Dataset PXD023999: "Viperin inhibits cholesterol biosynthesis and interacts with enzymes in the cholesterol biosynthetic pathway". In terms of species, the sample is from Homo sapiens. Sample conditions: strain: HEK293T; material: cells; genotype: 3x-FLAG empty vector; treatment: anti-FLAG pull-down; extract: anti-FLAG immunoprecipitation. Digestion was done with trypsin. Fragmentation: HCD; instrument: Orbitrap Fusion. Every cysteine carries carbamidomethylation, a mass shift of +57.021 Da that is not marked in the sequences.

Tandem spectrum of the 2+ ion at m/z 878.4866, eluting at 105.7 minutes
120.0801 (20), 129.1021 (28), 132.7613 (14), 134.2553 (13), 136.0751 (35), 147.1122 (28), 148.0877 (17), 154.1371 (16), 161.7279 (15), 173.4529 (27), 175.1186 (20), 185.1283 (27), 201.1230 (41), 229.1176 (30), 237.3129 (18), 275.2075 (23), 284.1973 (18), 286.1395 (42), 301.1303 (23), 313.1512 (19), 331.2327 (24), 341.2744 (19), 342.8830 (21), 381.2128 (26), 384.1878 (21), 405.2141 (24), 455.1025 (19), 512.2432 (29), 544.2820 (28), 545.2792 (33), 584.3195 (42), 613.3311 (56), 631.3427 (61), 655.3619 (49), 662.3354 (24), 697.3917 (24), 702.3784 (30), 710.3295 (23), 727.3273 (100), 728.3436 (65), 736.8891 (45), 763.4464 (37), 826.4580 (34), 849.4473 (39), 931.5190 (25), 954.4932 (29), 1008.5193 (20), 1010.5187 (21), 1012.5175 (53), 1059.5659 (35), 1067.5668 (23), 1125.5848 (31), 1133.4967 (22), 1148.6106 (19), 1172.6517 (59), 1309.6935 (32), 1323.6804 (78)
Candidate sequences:
1) IAVYHLQELASAELAK, 99%
Chemical formula: C80H130N20O24
Calculated monoisotopic mass: 1754.9567 Da
Explained intensity: 33%
Backbone bonds with an ion: 10 of 15
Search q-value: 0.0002
Residues the ladder does not order: I1-A2, L9-S11, A12-E13, L14-A15
Annotation: 129.1021 y1-H2O, 136.0751 immonium Y, 147.1122 y1, 185.1283 b2, 201.1230 y2-NH3, 284.1973 b3, 331.2327 y3, 584.3195 b5, 613.3311 b11++, 655.3619 y12++, 697.3917 b6, 736.8891 y13++, 931.5190 y9, 954.4932 b8, 1059.5659 y10, 1172.6517 y11, 1309.6935 y12